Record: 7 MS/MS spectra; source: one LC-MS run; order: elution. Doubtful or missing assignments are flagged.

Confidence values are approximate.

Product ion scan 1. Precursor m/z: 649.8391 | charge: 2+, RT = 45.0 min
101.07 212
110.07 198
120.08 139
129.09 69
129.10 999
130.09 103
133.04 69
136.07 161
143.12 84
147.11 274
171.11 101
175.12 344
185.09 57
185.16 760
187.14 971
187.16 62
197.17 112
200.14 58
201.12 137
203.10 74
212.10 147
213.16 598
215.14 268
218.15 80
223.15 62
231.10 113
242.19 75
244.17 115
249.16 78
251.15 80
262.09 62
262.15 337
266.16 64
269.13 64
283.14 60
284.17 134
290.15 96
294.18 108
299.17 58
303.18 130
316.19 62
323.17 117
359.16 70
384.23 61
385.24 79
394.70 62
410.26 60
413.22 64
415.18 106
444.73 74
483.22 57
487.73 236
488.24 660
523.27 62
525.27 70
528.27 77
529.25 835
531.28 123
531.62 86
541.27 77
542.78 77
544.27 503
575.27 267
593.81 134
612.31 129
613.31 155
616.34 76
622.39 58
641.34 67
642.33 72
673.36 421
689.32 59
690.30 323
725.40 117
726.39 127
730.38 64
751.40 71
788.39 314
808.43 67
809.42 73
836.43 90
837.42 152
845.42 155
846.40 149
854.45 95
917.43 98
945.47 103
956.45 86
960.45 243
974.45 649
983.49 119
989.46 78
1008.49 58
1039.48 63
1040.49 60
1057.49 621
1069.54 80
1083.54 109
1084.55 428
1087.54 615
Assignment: TITEQLAQEHK picked at isotope +1, 55%; else TITEQ[+0.9840]LAQEHK, 35%
The extra dalton could be deamidation or an isotope peak.
Labelled peaks (first sequence):
m/z 101.07: Q immonium
m/z 110.07: H immonium
m/z 129.10: y1-H2O
m/z 130.09: y1-NH3
m/z 147.11: y1
m/z 187.14: a2
m/z 215.14: b2
m/z 266.16: y2-H2O
m/z 284.17: y2
m/z 316.19: b3
m/z 413.22: y3
m/z 541.27: y4
m/z 612.31: y5
m/z 613.31: y5 13C
m/z 725.40: y6
m/z 836.43: y7-NH3
m/z 1083.54: y9

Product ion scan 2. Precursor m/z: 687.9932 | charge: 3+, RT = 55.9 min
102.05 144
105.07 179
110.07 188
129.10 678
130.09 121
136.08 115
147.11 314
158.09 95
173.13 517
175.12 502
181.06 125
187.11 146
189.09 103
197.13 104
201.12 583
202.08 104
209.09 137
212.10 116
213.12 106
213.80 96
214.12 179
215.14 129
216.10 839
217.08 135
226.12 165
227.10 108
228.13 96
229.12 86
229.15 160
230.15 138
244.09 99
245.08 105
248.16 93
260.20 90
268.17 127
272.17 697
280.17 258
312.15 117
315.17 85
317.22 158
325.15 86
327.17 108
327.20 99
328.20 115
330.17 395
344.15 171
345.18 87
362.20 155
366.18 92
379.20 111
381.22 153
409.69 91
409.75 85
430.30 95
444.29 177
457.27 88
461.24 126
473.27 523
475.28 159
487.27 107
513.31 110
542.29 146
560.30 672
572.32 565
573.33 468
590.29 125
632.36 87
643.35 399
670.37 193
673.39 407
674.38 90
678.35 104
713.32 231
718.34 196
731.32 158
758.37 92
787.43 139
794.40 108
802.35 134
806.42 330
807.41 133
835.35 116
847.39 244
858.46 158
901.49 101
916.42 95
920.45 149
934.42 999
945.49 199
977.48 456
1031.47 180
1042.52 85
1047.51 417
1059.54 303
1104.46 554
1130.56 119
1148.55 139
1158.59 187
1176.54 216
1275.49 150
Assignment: TKDAGEEAENDDLISPQTK picked at isotope +1, 99%
Calculated monoisotopic mass: 2059.9546 Da
Bond coverage: 12 of 18
Labelled peaks:
m/z 102.05: E immonium
m/z 129.10: y1-H2O
m/z 130.09: y1-NH3
m/z 147.11: y1
m/z 213.12: b2-NH3
m/z 228.13: y4-H2O(2+)
m/z 230.15: b2
m/z 248.16: y2
m/z 327.17: b3-H2O
m/z 328.20: y6-H2O(2+)
m/z 345.18: b3
m/z 473.27: y4
m/z 542.29: y5-H2O
m/z 560.30: y5
m/z 673.39: y6
m/z 713.32: b7-H2O
m/z 731.32: b7
m/z 802.35: b8
m/z 901.49: y8
m/z 916.42: y17(2+)
m/z 1130.56: y10
m/z 1275.49: b12

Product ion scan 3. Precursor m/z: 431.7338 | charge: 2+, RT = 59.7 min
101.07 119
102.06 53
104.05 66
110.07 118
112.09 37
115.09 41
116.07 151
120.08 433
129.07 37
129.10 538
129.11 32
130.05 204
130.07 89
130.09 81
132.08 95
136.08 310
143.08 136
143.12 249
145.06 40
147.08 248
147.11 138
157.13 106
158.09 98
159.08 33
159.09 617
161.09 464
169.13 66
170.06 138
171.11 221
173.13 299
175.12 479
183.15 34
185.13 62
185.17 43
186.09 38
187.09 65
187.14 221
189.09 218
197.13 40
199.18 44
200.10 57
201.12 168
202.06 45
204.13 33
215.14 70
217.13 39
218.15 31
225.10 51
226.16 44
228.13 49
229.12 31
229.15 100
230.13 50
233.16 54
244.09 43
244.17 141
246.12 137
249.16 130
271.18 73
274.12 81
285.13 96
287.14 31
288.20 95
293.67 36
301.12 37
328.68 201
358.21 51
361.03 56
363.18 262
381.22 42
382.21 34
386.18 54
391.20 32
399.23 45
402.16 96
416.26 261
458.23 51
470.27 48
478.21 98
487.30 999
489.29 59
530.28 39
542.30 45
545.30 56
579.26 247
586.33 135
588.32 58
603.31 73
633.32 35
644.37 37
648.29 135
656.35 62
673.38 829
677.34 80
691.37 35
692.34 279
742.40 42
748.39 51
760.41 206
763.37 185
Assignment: TSWAQIR picked at isotope +1, 99%
Calculated monoisotopic mass: 860.4505 Da
Bond coverage: 6 of 6
Labelled peaks:
m/z 101.07: Q immonium
m/z 112.09: R-NH3 immonium
m/z 129.11: R immonium
m/z 158.09: y1-NH3
m/z 159.09: W immonium
m/z 161.09: a2
m/z 175.12: y1
m/z 189.09: b2
m/z 271.18: y2-NH3
m/z 288.20: y2
m/z 328.68: y5-NH3(2+)
m/z 386.18: WAQ internal
m/z 399.23: y3-NH3
m/z 416.26: y3
m/z 470.27: y4-NH3
m/z 487.30: y4
m/z 656.35: y5-NH3
m/z 673.38: y5
m/z 742.40: y6-H2O
m/z 760.41: y6

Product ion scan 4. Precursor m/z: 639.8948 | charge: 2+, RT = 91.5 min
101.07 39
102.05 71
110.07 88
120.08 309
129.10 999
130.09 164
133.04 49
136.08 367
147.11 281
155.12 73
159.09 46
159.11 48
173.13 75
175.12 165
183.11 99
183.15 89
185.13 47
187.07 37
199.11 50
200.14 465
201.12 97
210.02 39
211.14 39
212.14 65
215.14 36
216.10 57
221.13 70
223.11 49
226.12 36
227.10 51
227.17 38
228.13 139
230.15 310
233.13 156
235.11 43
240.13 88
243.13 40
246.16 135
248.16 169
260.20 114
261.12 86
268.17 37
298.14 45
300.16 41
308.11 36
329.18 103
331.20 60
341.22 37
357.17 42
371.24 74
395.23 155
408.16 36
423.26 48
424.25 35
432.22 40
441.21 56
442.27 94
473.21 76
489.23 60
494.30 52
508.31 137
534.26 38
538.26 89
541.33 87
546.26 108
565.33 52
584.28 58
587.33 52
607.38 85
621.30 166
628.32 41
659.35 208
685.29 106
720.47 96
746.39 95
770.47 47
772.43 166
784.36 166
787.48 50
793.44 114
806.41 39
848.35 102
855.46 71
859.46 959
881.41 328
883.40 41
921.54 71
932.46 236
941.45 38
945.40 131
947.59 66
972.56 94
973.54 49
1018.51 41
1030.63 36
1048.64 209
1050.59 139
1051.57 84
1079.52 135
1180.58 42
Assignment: TKTNLLVIFTK picked at isotope +1, 99%
Calculated monoisotopic mass: 1276.7755 Da
Bond coverage: 8 of 10
Labelled peaks:
m/z 120.08: F immonium
m/z 129.10: y1-H2O
m/z 130.09: y1-NH3
m/z 147.11: y1
m/z 212.14: b2-H2O
m/z 230.15: b2
m/z 248.16: y2
m/z 331.20: b3
m/z 395.23: y3
m/z 508.31: y4
m/z 607.38: y5
m/z 720.47: y6
m/z 770.47: b7
m/z 947.59: y8
m/z 1030.63: b9
m/z 1048.64: y9

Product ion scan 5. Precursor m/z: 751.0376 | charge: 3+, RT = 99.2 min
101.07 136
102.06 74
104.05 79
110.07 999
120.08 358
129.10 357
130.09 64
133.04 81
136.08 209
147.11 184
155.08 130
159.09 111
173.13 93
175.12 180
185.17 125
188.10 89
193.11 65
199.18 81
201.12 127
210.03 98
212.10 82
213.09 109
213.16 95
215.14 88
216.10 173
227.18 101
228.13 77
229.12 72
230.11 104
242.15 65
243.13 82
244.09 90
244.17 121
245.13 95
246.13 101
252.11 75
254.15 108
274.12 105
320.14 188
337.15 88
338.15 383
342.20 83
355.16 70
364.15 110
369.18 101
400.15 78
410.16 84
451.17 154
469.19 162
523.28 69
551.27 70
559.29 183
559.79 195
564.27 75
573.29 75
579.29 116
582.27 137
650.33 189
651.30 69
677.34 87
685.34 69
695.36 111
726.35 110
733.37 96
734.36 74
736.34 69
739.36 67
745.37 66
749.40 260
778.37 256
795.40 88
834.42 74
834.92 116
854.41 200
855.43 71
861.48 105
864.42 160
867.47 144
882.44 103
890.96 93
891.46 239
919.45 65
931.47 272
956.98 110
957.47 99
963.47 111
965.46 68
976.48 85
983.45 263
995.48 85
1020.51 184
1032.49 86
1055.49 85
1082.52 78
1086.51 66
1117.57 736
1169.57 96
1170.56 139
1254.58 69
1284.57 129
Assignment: EAHMILWNHPGVDVTGM[+15.9949]VAR picked at isotope +2, 70%; else EAHMILWN[+0.9840]HPGVDVTGM[+15.9949]VAR picked at isotope +1, 25%
The extra dalton could be deamidation or an isotope peak.
Labelled peaks (first sequence):
m/z 102.06: a1
m/z 104.05: M immonium
m/z 110.07: H immonium
m/z 159.09: W immonium
m/z 175.12: y1
m/z 254.15: PGV internal
m/z 320.14: b3-H2O
m/z 338.15: b3
m/z 369.18: PGVD internal
m/z 451.17: b4-H2O
m/z 469.19: b4
m/z 551.27: LWNH internal
m/z 559.29: y11(2+)
m/z 559.79: y11(2+) 13C
m/z 564.27: b5-H2O
m/z 582.27: b5
m/z 650.33: y6
m/z 677.34: b6-H2O
m/z 695.36: b6
m/z 749.40: y7
m/z 834.42: y15(2+)
m/z 834.92: y15(2+) 13C
m/z 864.42: y8
m/z 882.44: y16-NH3(2+)
m/z 890.96: y16(2+)
m/z 891.46: y16(2+) 13C
m/z 963.47: y9
m/z 995.48: b8
m/z 1020.51: y10
m/z 1117.57: y11

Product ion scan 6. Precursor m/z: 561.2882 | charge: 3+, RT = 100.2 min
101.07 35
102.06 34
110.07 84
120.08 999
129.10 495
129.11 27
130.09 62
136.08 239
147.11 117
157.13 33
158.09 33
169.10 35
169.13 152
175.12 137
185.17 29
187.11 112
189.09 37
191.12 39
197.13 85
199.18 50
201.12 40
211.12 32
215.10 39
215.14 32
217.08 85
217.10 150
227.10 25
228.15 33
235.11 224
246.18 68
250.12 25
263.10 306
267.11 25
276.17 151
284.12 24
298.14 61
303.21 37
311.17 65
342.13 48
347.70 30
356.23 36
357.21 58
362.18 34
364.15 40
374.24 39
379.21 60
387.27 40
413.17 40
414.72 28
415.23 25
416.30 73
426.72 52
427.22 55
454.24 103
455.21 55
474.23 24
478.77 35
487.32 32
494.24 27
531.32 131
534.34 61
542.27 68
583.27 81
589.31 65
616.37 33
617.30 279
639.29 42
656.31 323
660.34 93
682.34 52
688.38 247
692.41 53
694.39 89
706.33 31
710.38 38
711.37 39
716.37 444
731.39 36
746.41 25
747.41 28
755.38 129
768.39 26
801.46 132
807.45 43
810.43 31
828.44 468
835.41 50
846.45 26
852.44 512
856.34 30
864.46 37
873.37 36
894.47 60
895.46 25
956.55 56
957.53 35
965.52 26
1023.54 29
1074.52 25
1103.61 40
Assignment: FDVSEFKPDEIQVK picked at isotope +1, 99%
Calculated monoisotopic mass: 1679.8407 Da
Bond coverage: 11 of 13
Labelled peaks:
m/z 101.07: Q immonium
m/z 102.06: E immonium
m/z 120.08: F immonium
m/z 129.10: y1-H2O
m/z 130.09: y1-NH3
m/z 147.11: y1
m/z 235.11: a2
m/z 246.18: y2
m/z 263.10: b2
m/z 342.13: PDE internal
m/z 356.23: y3-H2O
m/z 357.21: y3-NH3
m/z 364.15: SEF internal
m/z 374.24: y3
m/z 414.72: y7(2+)
m/z 478.77: y8(2+)
m/z 487.32: y4
m/z 583.27: PDEIQ internal
m/z 616.37: y5
m/z 660.34: y11(2+)
m/z 682.34: PDEIQV internal
m/z 731.39: y6
m/z 810.43: y7-H2O
m/z 828.44: y7
m/z 956.55: y8
m/z 1103.61: y9

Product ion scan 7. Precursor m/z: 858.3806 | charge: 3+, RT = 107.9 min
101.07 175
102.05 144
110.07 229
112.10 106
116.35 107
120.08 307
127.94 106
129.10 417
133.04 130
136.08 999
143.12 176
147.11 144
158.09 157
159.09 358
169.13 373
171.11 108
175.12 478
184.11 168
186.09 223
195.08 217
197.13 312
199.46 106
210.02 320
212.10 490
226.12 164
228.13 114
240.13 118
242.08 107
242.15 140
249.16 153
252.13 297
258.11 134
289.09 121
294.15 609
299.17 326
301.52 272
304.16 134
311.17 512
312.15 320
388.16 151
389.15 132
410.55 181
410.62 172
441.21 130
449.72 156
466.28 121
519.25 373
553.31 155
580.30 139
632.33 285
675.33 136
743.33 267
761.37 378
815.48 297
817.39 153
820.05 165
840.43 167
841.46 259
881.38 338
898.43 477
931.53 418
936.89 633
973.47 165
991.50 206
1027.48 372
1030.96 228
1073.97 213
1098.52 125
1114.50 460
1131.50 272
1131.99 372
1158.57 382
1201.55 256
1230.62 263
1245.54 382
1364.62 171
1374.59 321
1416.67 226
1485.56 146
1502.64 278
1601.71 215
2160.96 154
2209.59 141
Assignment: NPVDSGIQC[+57.0215]VQEMSEHEINTER picked at isotope +1, 55%; else NPVDSGIQ[+0.9840]C[+57.0215]VQEMSEHEINTER, 40%
The extra dalton could be deamidation or an isotope peak.
Labelled peaks (first sequence):
m/z 101.07: Q immonium
m/z 102.05: E immonium
m/z 110.07: H immonium
m/z 133.04: C(cam) immonium
m/z 143.12: GI-CO internal
m/z 158.09: y1-NH3
m/z 169.13: PV-CO internal
m/z 171.11: GI internal
m/z 175.12: y1
m/z 184.11: a2
m/z 195.08: b2-NH3
m/z 197.13: PV internal
m/z 212.10: b2
m/z 228.13: VQ internal
m/z 242.15: IQ internal
m/z 258.11: QE internal
m/z 289.09: QC[+57.0215] internal
m/z 294.15: b3-NH3
m/z 299.17: GIQ internal
m/z 304.16: y2
m/z 311.17: b3
m/z 312.15: PVD internal
m/z 388.16: QC[+57.0215]V internal
m/z 441.21: y7-NH3(2+)
m/z 449.72: y7(2+)
m/z 519.25: y4
m/z 632.33: y5
m/z 743.33: y12-NH3(2+)
m/z 761.37: y6
m/z 881.38: y14(2+)
m/z 898.43: y7
m/z 936.89: y15-NH3(2+)
m/z 1027.48: y8
m/z 1073.97: y18(2+)
m/z 1114.50: y9
m/z 1131.50: y19(2+)
m/z 1245.54: y10
m/z 1374.59: y11
m/z 1502.64: y12
m/z 1601.71: y13

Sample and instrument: The specimen is from Dreissena rostriformis bugensis. Conditions of this sample: material: digestive gland. Digestion protease: trypsin. The instrument used was Q Exactive HF-X.